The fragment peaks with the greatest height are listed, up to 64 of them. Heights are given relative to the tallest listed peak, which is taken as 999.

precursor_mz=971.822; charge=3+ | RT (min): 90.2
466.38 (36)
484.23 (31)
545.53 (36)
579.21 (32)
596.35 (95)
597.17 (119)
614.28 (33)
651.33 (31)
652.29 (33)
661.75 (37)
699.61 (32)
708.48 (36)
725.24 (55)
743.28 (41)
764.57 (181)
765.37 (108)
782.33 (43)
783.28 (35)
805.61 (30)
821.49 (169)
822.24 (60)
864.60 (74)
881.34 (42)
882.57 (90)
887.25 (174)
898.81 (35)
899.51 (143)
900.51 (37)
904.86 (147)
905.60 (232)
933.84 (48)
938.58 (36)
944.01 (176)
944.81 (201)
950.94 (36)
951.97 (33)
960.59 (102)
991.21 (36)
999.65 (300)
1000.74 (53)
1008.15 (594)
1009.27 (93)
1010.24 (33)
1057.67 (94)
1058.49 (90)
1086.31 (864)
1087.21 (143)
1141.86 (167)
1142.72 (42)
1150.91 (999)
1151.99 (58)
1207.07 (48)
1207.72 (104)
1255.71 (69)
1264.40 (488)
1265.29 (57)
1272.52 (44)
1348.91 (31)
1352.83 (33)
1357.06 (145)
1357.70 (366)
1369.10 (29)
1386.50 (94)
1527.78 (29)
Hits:
* TVGENIEGVQNMNPEVIRPVENPYSK - 99%
Modified residues: none
Elemental formula: C125H201N35O43S
Bond coverage: 13 of 25
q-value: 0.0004
From protein: Dihydroxy-acid dehydratase (ilvD, A0A4P9C8D8)
Protein positions: 344-369
Organism: Eubacterium maltosivorans
Observed mass: 2912.444 Da
Annotation: 484.23 -> b5-NH3+, 545.53 -> y9++, 596.35 -> b6-H2O+, 614.28 -> b6+, 743.28 -> b7+, 764.57 -> y13++, 782.33 -> b8-H2O+, 821.49 -> y14++, 882.57 -> b9-NH3+, 887.25 -> y15++, 899.51 -> b9+, 900.51 -> b9+ isotope, 905.60 -> y24+++, 944.01 -> y16++, 991.21 -> b18++, 1008.15 -> y17++, 1057.67 -> y18++, 1086.31 -> y19++, 1141.86 -> y20-H2O++ or b11+, 1150.91 -> y20++, 1207.07 -> y21++, 1264.40 -> y22++, 1272.52 -> b12+, 1357.06 -> y24++, 1386.50 -> b13+, 1527.78 -> y13+

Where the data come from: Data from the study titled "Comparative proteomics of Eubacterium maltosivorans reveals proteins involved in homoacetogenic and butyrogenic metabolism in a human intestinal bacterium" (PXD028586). Organism: Eubacterium maltosivorans. Conditions of this sample: material: cells; time: late exponential phase. Proteins were proteolysed with trypsin. Data were collected with CID fragmentation on LTQ Orbitrap. Fragments were measured at unit resolution, so match them within 0.5 m/z.